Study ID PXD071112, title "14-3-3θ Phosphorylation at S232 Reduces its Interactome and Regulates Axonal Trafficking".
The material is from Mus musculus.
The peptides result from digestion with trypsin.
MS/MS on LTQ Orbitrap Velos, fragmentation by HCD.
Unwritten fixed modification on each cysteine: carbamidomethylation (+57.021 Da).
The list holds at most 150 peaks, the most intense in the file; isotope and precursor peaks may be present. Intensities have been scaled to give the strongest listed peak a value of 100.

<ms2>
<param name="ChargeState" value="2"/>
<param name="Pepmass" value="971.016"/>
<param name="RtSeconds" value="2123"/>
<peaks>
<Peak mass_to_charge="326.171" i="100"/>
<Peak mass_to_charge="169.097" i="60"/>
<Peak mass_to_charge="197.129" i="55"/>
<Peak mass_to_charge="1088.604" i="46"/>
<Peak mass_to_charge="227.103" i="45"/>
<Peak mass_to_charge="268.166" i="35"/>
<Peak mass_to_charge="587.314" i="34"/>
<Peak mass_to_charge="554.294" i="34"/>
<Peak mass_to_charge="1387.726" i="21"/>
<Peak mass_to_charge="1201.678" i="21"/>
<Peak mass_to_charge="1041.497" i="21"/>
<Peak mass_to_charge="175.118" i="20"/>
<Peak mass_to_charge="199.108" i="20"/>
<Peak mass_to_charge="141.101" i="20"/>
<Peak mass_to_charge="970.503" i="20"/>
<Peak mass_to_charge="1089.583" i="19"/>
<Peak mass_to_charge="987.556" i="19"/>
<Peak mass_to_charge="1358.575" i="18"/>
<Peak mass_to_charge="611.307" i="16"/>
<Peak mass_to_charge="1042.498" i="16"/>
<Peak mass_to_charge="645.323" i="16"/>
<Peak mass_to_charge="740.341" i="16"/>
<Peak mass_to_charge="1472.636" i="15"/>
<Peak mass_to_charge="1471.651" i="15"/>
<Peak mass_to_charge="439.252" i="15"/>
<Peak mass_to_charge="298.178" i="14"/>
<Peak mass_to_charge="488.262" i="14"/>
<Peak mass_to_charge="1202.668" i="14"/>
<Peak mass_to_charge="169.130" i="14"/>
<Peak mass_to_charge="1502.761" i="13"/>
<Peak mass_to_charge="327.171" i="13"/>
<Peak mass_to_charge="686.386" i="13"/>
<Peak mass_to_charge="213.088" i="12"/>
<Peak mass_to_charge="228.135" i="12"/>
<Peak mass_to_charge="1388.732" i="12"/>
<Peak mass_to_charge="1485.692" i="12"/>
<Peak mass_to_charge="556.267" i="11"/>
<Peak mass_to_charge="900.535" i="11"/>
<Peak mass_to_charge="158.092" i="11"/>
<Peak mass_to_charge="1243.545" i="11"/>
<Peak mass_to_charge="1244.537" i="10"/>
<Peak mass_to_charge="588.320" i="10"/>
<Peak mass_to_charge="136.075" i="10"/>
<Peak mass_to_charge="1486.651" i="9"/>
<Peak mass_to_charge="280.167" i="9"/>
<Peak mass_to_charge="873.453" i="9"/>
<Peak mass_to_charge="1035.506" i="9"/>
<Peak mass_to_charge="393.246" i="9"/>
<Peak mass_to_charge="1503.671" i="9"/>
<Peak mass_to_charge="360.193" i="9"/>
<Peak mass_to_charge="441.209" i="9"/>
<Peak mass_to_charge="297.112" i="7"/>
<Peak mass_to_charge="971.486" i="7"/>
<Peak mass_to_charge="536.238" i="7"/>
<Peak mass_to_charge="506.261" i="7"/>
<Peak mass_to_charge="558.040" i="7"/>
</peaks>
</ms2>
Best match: [Delta:H(2)C(2)]-LGELDGEITSTLVVQQGR
ID confidence: fairly confident
Mods: an acetaldehyde adduct on the N-terminus | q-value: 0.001 | Source protein: Disintegrin and metalloproteinase domain-containing protein 22 (Adam22, Q9R1V6) | Position in protein: 612-629 | Neutral mass: 1940.017 Da | Residues whose order the peaks leave open: L1-G2, T11-L12, Q16-G17
Explained peaks: 158.09 is y1-NH3+ | 169.13 is a2+ | 175.12 is y1+ | 197.13 is b2+ | 228.14 is int(VQ) | 298.18 is a3+ | 326.17 is b3+ | 327.17 is b3+ isotope | 360.19 is y3+ | 439.25 is b4+ | 488.26 is y4+ | 587.31 is y5+ | 588.32 is y5+ isotope | 611.31 is b6+ | 686.39 is y6+ | 740.34 is b7+ | 900.54 is y8+ | 987.56 is y9+ | 1041.50 is b10+ | 1042.50 is b10+ isotope | 1088.60 is y10+ | 1201.68 is y11+ | 1387.73 is y13+ | 1388.73 is y13+ isotope | 1502.76 is y14+